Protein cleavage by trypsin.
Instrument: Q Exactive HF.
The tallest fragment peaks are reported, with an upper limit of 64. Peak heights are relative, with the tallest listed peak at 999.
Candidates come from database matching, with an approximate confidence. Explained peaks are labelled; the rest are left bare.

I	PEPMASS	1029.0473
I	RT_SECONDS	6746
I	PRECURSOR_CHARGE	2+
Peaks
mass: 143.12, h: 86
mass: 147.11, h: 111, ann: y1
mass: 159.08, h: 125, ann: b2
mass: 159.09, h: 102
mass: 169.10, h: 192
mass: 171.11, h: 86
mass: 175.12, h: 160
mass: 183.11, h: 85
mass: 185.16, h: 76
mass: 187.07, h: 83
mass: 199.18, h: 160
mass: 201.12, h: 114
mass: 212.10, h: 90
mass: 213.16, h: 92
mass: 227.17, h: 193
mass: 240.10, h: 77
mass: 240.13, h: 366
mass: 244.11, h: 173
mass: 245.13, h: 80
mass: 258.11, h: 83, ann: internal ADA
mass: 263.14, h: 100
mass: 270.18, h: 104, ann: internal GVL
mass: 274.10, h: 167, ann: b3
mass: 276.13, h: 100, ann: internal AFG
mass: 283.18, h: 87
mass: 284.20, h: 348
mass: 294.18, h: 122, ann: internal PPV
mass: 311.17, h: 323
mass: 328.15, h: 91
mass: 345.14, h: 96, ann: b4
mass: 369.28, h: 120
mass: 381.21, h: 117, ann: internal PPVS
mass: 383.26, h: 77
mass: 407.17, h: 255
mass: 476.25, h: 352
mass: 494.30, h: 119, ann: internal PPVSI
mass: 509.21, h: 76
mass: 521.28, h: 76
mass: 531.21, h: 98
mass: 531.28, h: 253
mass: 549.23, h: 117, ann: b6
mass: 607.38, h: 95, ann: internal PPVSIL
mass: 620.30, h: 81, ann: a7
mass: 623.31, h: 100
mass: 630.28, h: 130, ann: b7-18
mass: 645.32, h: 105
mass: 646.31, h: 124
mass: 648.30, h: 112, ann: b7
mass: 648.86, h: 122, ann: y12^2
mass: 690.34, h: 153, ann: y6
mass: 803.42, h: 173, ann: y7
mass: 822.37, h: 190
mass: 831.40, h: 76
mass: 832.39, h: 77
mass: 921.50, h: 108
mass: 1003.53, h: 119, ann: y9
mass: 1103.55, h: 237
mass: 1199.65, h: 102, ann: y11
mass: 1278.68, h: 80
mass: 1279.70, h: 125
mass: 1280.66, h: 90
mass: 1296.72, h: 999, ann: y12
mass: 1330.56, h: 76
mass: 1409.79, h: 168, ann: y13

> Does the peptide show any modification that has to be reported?
No, none.

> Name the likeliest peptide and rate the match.
SADAFGVLPPVSILNAEQTK [almost certain]

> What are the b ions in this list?
b2, b3, b4, b6 and b7.

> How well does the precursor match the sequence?
Expected m/z 1029.0493; deviation -2.0 ppm.

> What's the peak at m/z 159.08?
m/z 159.08 is assigned as b2, that is, the first 2 residues (SA), charge 1+.